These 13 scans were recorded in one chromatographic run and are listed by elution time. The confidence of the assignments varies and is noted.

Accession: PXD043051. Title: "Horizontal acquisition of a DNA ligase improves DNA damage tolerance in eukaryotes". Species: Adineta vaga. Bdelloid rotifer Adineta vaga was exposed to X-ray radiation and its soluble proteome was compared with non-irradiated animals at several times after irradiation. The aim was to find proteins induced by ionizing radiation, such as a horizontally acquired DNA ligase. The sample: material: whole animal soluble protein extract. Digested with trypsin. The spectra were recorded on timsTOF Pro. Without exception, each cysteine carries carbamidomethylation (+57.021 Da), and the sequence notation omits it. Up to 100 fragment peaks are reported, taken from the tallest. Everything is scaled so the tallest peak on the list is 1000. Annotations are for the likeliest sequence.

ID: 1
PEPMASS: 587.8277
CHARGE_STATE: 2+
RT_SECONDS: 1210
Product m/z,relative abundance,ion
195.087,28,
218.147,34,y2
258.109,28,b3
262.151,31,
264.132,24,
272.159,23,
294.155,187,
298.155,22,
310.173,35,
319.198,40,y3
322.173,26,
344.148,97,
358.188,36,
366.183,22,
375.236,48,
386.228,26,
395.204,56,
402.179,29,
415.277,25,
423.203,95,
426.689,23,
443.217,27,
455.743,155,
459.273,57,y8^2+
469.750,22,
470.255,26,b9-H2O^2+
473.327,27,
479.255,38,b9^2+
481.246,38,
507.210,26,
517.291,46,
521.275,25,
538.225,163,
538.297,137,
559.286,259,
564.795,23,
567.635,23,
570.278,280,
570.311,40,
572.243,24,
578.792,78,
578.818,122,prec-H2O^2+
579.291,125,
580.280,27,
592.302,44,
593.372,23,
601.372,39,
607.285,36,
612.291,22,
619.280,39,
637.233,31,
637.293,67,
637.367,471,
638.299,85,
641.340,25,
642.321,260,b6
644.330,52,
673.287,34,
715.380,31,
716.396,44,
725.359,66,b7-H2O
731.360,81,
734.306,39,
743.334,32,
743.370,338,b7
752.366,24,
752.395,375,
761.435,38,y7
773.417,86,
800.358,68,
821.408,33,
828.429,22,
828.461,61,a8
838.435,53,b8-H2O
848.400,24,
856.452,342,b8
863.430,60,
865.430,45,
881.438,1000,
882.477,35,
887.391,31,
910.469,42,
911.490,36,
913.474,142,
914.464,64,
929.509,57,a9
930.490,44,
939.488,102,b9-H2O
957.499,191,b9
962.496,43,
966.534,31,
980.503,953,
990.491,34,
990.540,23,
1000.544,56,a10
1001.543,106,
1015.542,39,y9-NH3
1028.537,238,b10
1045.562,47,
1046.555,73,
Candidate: AADRLDTLTAK (confidence 0.90)
Apparently also in the isolation window: TYHGDEALLR (2+), giving b3 402.179, y6 716.396, y7 773.417, b8 887.391, y8 910.469

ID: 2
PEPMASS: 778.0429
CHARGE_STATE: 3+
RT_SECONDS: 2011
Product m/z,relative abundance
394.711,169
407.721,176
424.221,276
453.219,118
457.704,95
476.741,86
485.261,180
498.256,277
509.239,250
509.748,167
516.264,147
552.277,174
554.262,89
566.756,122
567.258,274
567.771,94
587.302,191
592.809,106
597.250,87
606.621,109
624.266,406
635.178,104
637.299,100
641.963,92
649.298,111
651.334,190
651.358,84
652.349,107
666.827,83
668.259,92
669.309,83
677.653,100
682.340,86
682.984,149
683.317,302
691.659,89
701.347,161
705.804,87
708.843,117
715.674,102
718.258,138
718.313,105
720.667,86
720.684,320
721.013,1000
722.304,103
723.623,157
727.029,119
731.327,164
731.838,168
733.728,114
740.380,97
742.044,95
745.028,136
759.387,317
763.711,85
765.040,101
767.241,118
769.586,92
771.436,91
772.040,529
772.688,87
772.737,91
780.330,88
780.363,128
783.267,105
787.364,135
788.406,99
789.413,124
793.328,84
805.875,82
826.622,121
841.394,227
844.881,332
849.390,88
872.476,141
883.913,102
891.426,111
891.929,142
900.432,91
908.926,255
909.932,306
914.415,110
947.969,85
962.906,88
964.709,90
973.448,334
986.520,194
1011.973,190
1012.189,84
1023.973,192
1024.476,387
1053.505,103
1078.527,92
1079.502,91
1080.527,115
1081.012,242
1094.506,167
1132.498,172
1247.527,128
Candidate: no reliable match

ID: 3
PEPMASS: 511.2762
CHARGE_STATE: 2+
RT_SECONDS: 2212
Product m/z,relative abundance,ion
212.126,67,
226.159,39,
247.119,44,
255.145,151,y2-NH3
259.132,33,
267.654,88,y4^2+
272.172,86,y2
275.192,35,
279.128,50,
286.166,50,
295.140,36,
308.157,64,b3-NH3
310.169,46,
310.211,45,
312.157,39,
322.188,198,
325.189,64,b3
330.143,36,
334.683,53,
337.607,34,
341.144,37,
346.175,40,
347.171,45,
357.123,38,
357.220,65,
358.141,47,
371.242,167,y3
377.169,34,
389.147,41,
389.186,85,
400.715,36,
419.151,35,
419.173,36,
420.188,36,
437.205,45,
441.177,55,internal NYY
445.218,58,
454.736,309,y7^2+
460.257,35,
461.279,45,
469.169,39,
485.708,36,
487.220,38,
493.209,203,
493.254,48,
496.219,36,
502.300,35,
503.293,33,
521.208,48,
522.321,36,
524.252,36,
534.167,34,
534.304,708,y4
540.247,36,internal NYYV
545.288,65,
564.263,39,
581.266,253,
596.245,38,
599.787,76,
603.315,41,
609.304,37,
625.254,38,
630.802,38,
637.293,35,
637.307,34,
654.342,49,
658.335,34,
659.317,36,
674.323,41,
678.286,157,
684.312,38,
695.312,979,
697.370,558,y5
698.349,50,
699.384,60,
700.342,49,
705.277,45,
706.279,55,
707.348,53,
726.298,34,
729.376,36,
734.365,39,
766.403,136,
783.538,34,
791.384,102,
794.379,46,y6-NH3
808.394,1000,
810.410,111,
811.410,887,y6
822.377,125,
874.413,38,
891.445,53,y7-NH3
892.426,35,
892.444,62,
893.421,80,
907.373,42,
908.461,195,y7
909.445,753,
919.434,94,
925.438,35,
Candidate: LPNYYVPR (confidence 0.95)

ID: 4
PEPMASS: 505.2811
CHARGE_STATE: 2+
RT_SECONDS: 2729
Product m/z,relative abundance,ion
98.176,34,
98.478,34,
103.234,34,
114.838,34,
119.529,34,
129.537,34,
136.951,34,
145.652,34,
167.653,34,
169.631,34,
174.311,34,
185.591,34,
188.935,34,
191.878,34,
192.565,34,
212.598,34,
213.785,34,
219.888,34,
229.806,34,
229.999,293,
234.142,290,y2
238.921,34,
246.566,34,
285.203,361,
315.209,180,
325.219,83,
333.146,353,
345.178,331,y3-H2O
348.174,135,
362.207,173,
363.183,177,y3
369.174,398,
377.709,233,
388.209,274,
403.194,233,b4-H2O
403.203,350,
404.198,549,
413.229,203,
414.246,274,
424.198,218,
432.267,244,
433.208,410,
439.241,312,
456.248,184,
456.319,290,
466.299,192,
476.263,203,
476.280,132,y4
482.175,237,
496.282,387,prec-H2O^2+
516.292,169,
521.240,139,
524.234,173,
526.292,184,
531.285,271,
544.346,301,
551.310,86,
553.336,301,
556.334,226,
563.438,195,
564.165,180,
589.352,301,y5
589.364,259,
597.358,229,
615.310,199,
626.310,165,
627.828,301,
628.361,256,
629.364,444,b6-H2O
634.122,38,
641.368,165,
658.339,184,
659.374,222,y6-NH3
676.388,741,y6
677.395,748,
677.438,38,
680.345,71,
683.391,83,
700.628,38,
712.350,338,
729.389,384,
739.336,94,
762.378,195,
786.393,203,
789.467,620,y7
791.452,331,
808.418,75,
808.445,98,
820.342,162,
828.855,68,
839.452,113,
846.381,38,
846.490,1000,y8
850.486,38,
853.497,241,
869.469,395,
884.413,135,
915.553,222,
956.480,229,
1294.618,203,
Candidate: YGLSIIESK (confidence 0.95)

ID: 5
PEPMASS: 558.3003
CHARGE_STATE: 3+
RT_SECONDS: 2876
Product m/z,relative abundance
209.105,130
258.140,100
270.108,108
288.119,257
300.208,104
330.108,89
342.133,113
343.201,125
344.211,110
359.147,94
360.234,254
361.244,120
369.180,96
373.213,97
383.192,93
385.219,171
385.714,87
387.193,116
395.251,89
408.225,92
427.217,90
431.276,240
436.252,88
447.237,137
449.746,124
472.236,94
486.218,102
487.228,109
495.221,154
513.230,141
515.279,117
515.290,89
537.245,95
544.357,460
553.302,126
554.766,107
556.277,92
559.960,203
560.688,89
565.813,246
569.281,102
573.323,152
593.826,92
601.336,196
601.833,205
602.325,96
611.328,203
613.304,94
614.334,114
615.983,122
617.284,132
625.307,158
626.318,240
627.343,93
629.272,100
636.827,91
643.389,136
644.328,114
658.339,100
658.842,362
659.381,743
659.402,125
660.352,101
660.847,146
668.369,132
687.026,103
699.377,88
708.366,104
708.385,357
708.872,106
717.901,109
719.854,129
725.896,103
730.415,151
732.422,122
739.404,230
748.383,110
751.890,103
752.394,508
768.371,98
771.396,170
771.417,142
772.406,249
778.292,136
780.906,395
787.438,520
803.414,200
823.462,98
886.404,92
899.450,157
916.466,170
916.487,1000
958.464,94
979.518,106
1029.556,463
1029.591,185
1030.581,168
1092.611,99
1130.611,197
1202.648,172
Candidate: unassigned

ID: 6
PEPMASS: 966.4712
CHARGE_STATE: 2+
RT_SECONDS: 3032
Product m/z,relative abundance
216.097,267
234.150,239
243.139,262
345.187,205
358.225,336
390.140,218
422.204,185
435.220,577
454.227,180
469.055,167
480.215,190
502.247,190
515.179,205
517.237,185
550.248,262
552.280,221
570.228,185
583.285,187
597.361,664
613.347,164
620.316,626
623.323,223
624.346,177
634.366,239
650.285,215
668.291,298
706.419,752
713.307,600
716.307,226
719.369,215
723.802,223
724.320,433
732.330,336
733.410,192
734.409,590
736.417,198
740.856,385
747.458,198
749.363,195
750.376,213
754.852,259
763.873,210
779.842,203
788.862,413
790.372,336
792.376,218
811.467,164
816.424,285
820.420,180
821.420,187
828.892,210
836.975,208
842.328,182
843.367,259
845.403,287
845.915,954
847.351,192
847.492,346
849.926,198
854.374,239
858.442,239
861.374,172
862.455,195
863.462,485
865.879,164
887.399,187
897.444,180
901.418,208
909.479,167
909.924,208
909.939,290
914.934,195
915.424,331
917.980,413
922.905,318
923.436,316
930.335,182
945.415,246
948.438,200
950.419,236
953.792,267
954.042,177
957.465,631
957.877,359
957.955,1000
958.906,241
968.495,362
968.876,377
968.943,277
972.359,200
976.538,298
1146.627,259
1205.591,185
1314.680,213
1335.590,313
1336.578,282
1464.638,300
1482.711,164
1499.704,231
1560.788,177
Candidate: unidentified

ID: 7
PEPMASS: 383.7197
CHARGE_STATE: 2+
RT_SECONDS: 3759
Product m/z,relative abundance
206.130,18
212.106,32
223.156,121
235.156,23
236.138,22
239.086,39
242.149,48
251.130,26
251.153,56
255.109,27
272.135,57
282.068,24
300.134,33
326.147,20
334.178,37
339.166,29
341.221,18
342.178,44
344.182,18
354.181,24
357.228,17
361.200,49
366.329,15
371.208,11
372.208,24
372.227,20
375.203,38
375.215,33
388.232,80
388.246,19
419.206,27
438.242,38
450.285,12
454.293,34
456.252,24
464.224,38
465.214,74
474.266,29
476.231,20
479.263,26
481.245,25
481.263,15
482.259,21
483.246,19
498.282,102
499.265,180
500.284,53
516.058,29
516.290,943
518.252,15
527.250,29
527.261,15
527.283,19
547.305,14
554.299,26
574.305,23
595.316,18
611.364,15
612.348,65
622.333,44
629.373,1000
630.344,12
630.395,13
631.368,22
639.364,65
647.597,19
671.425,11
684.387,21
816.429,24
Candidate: not identified

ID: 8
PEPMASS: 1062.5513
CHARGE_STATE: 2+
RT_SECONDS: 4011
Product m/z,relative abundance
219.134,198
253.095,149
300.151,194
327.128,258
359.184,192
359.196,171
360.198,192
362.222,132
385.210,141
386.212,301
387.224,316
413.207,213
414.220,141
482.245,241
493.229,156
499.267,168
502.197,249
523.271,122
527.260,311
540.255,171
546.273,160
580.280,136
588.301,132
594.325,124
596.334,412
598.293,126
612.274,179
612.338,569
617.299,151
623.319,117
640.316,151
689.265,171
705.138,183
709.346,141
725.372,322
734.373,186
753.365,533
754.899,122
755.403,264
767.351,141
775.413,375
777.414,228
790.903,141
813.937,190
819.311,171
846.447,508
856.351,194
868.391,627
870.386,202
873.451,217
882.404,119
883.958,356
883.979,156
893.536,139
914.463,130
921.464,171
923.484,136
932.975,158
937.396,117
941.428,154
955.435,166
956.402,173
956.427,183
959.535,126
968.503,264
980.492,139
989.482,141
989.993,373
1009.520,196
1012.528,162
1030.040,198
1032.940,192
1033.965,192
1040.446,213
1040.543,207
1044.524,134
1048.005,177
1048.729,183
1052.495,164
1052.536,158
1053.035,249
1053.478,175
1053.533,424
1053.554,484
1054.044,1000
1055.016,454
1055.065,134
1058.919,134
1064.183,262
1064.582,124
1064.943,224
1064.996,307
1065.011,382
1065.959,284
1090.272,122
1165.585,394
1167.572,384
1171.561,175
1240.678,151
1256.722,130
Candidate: none found

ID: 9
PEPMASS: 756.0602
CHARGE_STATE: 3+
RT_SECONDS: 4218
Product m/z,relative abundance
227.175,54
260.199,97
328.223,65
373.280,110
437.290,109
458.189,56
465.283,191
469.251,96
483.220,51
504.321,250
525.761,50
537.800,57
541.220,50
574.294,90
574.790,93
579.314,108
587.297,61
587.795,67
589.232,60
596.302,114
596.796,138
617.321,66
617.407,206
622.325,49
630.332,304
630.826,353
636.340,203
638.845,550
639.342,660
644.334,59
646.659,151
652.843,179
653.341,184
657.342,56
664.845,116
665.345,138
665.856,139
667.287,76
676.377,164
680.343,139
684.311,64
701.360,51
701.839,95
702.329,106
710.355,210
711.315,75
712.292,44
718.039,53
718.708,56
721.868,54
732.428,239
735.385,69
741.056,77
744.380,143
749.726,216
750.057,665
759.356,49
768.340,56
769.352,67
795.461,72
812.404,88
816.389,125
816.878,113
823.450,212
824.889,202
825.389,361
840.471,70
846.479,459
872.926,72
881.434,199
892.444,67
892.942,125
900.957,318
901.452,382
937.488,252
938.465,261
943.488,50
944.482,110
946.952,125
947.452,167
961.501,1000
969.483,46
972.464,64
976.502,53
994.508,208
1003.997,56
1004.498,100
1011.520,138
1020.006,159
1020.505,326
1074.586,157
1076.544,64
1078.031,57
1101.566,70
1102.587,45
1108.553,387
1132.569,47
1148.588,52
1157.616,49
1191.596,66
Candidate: unidentified

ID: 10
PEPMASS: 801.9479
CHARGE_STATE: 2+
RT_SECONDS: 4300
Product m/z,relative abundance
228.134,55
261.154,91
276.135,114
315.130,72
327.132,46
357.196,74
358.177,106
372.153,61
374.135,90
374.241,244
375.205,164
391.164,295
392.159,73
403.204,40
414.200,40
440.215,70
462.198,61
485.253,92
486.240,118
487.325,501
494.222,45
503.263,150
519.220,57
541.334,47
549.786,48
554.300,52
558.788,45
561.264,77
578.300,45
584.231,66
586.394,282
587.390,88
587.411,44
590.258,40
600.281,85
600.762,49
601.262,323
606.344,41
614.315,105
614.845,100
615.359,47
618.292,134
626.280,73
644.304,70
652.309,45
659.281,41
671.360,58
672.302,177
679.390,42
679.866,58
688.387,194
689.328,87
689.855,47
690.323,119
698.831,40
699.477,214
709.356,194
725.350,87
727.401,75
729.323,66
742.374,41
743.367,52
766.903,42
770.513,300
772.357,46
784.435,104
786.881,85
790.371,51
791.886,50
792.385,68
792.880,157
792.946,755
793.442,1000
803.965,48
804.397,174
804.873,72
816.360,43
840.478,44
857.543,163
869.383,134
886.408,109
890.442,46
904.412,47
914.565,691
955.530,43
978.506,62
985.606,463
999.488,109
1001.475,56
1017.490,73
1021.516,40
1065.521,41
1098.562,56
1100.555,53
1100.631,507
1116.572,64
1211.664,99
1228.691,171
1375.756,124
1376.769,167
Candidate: unknown

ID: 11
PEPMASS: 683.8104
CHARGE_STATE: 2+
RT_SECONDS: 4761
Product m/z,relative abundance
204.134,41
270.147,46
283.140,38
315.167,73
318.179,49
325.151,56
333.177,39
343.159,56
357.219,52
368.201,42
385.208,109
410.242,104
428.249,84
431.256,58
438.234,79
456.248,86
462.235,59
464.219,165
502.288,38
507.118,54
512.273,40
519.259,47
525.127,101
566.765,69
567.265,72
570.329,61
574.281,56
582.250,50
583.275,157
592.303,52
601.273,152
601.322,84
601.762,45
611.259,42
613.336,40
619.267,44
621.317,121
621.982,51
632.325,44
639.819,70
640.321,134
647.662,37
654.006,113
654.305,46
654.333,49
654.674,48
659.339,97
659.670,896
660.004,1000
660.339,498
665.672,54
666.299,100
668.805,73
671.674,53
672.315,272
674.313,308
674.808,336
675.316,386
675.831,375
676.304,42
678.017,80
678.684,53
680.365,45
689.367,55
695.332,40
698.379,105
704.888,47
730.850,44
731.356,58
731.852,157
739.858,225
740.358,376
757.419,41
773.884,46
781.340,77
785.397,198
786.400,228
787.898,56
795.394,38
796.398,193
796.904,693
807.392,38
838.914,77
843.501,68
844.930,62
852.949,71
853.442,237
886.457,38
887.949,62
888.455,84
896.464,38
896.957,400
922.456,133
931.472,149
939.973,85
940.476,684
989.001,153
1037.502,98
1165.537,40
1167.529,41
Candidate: unidentified
A peptide near this m/z would explain some peaks: APSSLLEALENHLAHMEGK (3+), giving y2 204.134, y3 333.177, b4 343.159, b5 456.248, y4 464.219, y5 601.273, y6 672.315, y7 785.397, y8 922.456, y10 1165.537

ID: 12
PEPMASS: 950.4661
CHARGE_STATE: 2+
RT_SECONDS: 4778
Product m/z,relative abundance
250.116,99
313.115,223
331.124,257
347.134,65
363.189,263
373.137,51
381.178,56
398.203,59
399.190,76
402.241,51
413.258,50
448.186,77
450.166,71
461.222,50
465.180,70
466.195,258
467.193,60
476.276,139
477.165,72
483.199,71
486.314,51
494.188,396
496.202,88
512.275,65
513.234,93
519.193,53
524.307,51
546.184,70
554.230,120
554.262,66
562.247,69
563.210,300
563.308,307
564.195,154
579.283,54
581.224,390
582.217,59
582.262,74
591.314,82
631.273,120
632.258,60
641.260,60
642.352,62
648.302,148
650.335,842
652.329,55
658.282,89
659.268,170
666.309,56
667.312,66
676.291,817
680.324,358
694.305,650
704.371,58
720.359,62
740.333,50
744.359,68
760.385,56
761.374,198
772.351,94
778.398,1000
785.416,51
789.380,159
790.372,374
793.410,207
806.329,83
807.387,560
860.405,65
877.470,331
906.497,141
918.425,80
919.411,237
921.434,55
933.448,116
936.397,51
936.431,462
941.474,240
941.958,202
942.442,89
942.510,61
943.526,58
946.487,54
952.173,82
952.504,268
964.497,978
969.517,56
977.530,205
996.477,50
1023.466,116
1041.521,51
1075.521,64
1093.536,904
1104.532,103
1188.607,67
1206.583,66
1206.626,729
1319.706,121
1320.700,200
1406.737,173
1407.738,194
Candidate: no confident match

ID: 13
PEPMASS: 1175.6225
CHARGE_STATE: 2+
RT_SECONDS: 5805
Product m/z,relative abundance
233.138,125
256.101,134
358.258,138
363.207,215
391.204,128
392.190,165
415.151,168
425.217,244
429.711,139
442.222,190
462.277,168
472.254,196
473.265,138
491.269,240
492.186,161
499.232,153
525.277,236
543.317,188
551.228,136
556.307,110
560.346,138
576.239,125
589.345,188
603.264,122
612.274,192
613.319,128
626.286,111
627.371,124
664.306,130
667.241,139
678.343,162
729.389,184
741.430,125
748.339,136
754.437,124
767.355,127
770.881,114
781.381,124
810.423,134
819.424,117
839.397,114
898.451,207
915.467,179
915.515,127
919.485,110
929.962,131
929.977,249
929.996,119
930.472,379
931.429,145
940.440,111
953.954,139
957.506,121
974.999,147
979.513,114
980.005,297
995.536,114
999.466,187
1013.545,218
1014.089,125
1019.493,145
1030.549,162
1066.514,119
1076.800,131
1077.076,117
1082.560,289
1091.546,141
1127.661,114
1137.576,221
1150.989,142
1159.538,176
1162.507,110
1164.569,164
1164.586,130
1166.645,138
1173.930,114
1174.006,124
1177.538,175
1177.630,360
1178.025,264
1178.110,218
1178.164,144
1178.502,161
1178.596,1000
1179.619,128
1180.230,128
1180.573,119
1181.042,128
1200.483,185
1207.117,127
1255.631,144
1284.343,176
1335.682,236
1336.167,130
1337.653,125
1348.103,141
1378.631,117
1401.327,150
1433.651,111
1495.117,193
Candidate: no confident match